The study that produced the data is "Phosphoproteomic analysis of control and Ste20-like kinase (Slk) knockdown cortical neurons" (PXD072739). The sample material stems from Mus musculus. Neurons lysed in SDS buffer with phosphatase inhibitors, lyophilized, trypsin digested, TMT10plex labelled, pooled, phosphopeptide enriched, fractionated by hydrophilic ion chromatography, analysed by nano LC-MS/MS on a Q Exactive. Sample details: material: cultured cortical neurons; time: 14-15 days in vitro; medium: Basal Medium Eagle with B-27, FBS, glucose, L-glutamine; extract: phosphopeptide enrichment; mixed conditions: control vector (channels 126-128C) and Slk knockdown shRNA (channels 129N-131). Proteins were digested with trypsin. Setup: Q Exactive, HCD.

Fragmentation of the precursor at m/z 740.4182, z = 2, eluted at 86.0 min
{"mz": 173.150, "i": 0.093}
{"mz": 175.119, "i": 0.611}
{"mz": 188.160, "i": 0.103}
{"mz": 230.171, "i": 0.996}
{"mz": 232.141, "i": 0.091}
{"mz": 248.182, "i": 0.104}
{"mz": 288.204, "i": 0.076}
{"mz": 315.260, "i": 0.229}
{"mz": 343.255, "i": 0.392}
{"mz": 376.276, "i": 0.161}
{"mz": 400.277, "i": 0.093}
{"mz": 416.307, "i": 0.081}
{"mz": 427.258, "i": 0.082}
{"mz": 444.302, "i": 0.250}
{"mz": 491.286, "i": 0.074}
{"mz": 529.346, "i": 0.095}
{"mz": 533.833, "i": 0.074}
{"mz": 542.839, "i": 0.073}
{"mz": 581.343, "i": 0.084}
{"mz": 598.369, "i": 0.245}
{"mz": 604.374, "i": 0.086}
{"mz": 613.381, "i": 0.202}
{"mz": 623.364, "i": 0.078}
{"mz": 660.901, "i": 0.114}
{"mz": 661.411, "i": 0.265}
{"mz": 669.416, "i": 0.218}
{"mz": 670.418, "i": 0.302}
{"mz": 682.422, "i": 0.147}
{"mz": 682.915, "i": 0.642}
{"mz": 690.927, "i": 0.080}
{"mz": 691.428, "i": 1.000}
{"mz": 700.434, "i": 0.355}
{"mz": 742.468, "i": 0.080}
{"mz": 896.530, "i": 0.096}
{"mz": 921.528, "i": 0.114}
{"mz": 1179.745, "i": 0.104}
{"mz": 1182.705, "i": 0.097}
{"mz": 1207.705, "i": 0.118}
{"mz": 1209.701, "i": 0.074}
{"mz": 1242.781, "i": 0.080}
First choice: (+229.16)-LTPSRS(+79.97)QILR - 90%; alternatively (+229.16)-LTPS(+79.97)RSQILR - 10%
The peaks do not settle the modification site.
PTMs: a TMT 6/10/11-plex tag on the N-terminus and phosphorylation on S6 | Monoisotopic mass: 1478.8173 Da | Intensity explained: 51% | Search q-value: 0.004 | Protein's organism: Mus musculus | Precursor neutral mass: 1478.822 Da
Peak labels, assuming the first:
175.119: y1 +R
288.204: y2 +L
529.346: y4 +QI
343.255: b1 +(+229.16)-L
444.302: b2 +T
598.369: y5-H3PO4
427.258: b6-H3PO4²⁺
491.286: b7-H3PO4²⁺
604.374: b9-H3PO4²⁺
315.260: a1
416.307: a2
691.428: prec-H3PO4²⁺
230.171: intact tag